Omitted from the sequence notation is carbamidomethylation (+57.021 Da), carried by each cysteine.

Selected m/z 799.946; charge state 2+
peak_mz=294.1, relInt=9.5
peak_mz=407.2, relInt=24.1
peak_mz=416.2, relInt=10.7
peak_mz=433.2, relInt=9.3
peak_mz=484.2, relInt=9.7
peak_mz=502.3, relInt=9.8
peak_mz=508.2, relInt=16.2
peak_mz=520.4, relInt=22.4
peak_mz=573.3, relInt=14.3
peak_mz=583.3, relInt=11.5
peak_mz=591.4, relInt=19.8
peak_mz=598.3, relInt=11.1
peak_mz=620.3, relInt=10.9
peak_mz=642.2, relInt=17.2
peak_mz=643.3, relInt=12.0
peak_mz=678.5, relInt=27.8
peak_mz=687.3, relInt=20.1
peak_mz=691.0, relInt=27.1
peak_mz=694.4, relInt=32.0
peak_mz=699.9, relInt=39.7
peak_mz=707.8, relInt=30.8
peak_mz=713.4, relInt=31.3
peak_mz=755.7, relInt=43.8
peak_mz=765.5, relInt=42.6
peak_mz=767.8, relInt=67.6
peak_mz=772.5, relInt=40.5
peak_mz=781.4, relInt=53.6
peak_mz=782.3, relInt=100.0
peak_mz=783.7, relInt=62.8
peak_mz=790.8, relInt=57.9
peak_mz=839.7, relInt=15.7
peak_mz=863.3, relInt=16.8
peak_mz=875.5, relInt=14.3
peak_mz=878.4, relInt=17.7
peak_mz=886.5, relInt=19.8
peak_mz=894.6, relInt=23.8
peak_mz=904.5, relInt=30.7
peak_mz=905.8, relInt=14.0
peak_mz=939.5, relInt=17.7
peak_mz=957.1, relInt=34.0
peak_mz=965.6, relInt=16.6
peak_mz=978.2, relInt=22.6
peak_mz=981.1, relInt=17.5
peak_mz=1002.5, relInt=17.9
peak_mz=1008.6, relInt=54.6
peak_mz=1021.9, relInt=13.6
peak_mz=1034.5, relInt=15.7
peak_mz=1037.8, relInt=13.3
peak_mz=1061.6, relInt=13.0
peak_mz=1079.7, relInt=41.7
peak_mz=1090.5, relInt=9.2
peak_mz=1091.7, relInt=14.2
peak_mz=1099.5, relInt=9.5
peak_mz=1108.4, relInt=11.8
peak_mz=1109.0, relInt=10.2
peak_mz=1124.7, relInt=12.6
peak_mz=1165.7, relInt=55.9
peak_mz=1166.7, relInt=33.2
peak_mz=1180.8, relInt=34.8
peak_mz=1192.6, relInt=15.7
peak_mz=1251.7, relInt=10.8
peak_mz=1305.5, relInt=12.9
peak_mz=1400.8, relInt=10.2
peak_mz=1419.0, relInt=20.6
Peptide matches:
* VTFATANESSALLIR[Label:13C(6)] (0.99)
PTMs: a heavy SILAC label on R15
Formula: C64[13C]6H117N19O23
Monoisotopic mass: 1597.8771 Da
Intensity explained: 31%
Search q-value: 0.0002
Protein: PX domain-containing protein kinase-like protein (PXK, Q7Z7A4)
Location: 212-226
Neutral mass: 1597.877 Da
Labelled peaks:
mz,ion
790.8,precursor-H2O++
1008.6,y9+
765.5,y7+
1079.7,y10+
699.9,y13++
1180.8,y11+
678.5,y6+
407.2,y3+
894.6,y8+
520.4,b5+ or y4+
687.3,b7-H2O+
591.4,b6+ or y5+
1192.6,b12+
573.3,b6-H2O+
1061.6,b11-H2O+
1251.7,y12+
1400.8,b14-H2O+
502.3,b5-H2O+

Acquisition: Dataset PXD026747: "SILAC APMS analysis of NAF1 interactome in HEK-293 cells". Species: Homo sapiens. Protein cleavage by trypsin. Acquired on LTQ Orbitrap Elite. Fragment masses are of low resolution, good to about 0.5 m/z.